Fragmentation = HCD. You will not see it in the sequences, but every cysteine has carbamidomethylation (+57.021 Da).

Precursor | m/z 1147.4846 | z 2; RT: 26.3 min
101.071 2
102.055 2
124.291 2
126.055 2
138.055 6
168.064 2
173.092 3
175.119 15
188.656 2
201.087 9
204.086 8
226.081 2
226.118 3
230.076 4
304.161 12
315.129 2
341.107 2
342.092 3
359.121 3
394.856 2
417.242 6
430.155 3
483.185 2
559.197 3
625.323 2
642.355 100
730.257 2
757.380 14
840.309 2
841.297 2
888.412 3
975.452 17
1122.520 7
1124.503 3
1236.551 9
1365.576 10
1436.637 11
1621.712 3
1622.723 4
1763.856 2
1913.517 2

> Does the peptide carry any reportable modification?
No, there is none to report.

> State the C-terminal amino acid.
That is arginine (R).

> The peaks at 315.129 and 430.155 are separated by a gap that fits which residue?
A difference of 115.026 is observed; it matches aspartate (D), residue mass 115.027.

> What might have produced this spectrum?
AENDENGQAENFSMDPQLER (99%)

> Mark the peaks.
175.119: y1, 304.161: y2, 417.242: y3, 642.355: y5, 757.380: y6, 888.412: y7, 975.452: y8, 1122.520: y9, 1236.551: y10, 1436.637: y12, 1621.712: y14, 201.087: b2, 315.129: b3, 430.155: b4, 559.197: b5, 730.257: b7, 625.323: y5-NH3, 840.309: b8-H2O, 841.297: b8-NH3, 173.092: a2, 226.118: int(PQ), 230.076: int(ND), 341.107: int(END-H2O), 359.121: int(END), 101.071: Q immonium, 102.055: E immonium, 1622.723: y14 isotope